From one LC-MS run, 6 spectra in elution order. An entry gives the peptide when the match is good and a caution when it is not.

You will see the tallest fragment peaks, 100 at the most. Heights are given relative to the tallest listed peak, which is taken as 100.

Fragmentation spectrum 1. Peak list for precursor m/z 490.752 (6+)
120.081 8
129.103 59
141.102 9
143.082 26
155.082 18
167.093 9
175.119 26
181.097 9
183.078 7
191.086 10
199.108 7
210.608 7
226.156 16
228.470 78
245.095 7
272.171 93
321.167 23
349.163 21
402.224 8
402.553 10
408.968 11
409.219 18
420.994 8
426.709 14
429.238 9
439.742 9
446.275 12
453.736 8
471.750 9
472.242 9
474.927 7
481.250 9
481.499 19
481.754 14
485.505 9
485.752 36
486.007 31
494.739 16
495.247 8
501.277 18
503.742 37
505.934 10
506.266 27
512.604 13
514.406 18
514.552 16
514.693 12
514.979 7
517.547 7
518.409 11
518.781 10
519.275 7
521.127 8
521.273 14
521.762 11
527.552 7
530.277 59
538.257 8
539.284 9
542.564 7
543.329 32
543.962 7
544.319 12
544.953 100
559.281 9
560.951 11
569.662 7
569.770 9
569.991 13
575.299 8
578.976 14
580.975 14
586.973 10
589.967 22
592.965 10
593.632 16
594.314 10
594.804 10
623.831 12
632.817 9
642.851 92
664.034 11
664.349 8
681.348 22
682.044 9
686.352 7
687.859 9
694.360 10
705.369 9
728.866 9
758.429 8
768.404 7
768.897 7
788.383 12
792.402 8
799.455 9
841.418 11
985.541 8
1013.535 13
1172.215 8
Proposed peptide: M[Oxidation]PGGPKPGGGPGLSTPGGHPKPPHRGGGEPR - 90%
Peak identities: 175.119: y1, 181.097: b2-CH4SO, 245.095: b2, 272.171: y2, 349.163: internal PGGH, 426.709: b10++, 481.754: y9++, 494.739: b12-H2O++, 503.742: b12++, 512.604: y15+++, 521.273: y10-H2O++, 521.762: y10-NH3++, 530.277: y10++, 544.953: y16+++, 594.314: y11++, 594.804: b14-H2O++, 642.851: y12++, 664.349: y20+++, 681.348: b7, 768.404: y15++

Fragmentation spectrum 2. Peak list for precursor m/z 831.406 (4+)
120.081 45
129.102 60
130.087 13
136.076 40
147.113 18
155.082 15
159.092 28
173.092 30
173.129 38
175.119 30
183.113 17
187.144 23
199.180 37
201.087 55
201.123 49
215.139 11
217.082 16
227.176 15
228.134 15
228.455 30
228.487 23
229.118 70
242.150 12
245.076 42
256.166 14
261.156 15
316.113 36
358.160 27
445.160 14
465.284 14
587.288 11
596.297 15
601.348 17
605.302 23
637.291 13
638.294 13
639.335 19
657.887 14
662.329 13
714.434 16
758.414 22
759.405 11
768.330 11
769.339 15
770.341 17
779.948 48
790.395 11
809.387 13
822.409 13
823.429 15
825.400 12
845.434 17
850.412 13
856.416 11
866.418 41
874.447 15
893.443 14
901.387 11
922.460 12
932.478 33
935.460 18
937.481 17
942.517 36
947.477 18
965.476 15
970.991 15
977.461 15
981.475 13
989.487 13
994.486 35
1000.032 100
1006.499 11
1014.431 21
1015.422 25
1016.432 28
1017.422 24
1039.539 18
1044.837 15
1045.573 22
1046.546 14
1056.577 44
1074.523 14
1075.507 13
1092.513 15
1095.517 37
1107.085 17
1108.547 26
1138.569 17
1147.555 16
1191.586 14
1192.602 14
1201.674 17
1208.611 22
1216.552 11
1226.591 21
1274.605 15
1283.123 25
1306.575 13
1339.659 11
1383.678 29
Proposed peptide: IDEAESLNDEELEEKEKLLTQGFTNWNK - 99%
Peak identities: 120.081: immonium F, 129.102: y1-H2O, 130.087: y1-NH3, 147.113: y1, 159.092: immonium W, 201.123: a2, 229.118: b2, 261.156: y2, 316.113: internal DEA, 358.160: b3, 445.160: internal DEAE, 596.297: y10-NH3++, 662.329: y5, 809.387: y6, 866.418: y7, 893.443: y22+++, 922.460: y23+++, 965.476: y24+++, 977.461: y8-NH3, 994.486: y8, 1039.539: y17++, 1095.517: y9, 1191.586: y10-NH3, 1208.611: y10, 1274.605: y21-NH3++, 1283.123: y21++, 1339.659: y22++

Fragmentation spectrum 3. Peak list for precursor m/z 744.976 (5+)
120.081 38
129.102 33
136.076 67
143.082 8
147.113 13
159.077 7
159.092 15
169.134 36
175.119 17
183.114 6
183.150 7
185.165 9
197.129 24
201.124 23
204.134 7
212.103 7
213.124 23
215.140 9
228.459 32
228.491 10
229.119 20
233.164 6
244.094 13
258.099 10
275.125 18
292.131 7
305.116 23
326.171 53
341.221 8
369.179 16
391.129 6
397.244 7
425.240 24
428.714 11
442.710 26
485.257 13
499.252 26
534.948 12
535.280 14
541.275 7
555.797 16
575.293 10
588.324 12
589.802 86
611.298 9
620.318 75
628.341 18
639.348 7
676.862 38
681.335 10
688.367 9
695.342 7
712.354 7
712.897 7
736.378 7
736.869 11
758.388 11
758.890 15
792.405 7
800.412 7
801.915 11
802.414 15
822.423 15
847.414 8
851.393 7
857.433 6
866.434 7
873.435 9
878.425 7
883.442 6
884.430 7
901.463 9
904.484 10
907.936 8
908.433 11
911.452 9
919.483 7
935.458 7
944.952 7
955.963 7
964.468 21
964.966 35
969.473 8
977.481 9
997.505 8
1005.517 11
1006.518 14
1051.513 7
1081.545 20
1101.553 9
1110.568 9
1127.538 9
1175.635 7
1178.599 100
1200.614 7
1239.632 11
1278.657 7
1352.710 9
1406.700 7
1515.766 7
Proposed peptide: HHPLHDFILELYQTGSTEPVEVPPELCHGIQGK - 99%
Peak identities: 120.081: immonium F, 129.102: y1-H2O, 136.076: immonium Y, 147.113: y1, 159.077: internal TG, 169.134: internal PV-CO, 197.129: internal PV, 201.124: internal VE-CO, 204.134: y2, 229.119: internal VE, 275.125: b2, 292.131: internal YQ, 326.171: internal EPV, 369.179: b6++, 425.240: internal PVEV, 442.710: b7++, 485.257: b4, 499.252: b8++, 534.948: y15+++, 535.280: y15+++ iso1, 541.275: y10++, 555.797: b9++, 589.802: y11++, 620.318: b10++, 639.348: y6, 676.862: b11++, 695.342: y13-NH3++, 758.388: b12++, 758.890: b12++ iso1, 801.915: y15++, 802.414: y15++ iso1, 822.423: b13++, 857.433: y16-H2O++, 866.434: y16++, 884.430: b7, 901.463: b15++, 997.505: b8, 1051.513: b18-NH3++, 1081.545: y10, 1110.568: b9, 1178.599: y11, 1239.632: b10, 1352.710: b11, 1406.700: y13, 1515.766: b12

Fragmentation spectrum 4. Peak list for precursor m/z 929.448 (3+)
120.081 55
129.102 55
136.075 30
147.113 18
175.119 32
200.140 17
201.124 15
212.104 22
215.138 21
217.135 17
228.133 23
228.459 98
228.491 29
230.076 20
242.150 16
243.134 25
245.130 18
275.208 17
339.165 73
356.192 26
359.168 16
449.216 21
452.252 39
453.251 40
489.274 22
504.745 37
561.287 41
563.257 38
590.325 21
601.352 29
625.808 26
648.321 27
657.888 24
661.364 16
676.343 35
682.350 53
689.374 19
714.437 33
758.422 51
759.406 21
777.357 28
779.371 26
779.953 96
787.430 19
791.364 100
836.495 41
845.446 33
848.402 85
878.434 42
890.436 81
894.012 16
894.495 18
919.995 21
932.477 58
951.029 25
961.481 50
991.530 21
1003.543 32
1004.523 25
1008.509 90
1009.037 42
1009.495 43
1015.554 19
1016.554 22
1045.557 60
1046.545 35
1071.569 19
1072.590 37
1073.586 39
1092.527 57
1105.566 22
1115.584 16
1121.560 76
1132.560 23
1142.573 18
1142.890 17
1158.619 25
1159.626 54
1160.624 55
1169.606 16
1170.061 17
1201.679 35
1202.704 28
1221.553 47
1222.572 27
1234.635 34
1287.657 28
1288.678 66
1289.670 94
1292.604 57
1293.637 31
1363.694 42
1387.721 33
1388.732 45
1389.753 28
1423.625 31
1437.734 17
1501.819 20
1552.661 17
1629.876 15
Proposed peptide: LPTHPFEADLLEMAEMIAEDEEKK - 99%
Peak identities: 120.081: immonium F, 129.102: y1-H2O, 147.113: y1, 275.208: y2, 504.745: b9++, 561.287: b10++, 648.321: y5, 682.350: b12++, 777.357: y6, 848.402: y7, 961.481: y8, 1092.527: y9, 1121.560: b10, 1221.553: y10, 1234.635: b11, 1292.604: y11, 1363.694: b12, 1423.625: y12, 1552.661: y13

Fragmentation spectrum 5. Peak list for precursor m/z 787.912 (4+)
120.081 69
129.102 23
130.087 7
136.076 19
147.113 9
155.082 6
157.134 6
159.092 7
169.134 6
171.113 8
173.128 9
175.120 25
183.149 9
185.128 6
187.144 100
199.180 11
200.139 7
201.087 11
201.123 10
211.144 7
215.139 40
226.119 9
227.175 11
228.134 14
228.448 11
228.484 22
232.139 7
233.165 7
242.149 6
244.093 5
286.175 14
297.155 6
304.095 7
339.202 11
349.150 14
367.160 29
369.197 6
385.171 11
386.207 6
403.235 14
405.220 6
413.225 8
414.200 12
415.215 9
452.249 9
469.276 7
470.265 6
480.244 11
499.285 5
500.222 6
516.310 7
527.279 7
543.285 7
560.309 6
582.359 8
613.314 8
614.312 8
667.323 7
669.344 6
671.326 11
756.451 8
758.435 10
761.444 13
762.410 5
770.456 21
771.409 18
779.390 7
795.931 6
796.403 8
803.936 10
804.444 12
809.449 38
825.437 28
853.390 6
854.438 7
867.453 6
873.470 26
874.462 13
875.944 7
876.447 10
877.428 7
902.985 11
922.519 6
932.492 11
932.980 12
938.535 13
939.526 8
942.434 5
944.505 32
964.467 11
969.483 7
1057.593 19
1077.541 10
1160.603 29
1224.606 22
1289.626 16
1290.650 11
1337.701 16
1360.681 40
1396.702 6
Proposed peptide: LLQNILDAGFQMPTPIQM[Oxidation]QAIPVMLHGR - 80%; else LLQNILDAGFQMPTPIQMQAIPVM[Oxidation]LHGR - 5%
The doubt is over which residue is modified.
Peak identities (first sequence): 120.081: immonium F, 175.120: y1, 199.180: a2, 227.175: b2, 232.139: y2, 369.197: y3, 405.220: y7++, 452.249: b4-NH3, 469.276: b4, 582.359: b5, 613.314: y5, 803.936: y14++, 804.444: y14++ iso1, 809.449: y7, 902.985: y16++, 922.519: y8, 938.535: b9, 1396.702: y12

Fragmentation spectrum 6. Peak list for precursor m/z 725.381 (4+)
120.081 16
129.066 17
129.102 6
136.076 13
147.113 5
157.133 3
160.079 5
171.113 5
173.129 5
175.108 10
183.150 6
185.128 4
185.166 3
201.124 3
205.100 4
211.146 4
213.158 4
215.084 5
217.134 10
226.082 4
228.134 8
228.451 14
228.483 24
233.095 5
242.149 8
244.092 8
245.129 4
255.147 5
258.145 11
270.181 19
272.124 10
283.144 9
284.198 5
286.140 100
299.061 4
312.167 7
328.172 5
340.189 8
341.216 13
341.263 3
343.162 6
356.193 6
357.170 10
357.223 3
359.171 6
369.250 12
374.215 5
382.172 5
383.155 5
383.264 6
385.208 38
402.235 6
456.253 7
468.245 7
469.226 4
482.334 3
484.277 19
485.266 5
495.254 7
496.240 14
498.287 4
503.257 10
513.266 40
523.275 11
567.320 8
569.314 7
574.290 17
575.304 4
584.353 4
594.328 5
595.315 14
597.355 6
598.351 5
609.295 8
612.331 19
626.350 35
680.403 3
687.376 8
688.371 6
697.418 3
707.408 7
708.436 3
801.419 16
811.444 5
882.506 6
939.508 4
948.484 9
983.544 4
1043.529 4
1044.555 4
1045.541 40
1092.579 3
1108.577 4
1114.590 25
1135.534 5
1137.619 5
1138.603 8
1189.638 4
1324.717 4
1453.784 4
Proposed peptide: MTLADIERIAPLEEGTLPFNLAEAQR - 90%
Peak identities: 120.081: immonium F, 205.100: a2, 215.084: b2-H2O, 233.095: b2, 272.124: internal AEA, 328.172: b3-H2O, 359.171: internal PFN, 374.215: y3, 385.208: internal LAEA, 469.226: internal PLEE, 503.257: y4, 523.275: y9++, 574.290: y5, 687.376: y6, 801.419: y7, 948.484: y8, 1045.541: y9, 1114.590: b10, 1324.717: b12, 1453.784: b13

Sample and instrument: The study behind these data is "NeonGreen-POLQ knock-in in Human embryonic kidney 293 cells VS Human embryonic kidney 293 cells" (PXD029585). The sample was sourced from Homo sapiens. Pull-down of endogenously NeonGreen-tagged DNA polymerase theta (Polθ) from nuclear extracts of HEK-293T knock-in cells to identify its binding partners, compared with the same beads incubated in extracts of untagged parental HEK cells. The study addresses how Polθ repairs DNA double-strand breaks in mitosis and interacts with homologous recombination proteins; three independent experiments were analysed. Nuclear extracts (5 mg) immunoprecipitated with mNeonGreen-Trap magnetic agarose beads, on-bead trypsin/LysC digestion, C18 StageTip desalting; label-free nanoLC-MS/MS on Orbitrap Exploris 480. The sample: strain: HEK-293T; material: nuclear extract; extract: mNeonGreen-Trap immunoprecipitation. Digested with trypsin. Peptides were fragmented with HCD and the spectra were recorded on Orbitrap Exploris 480.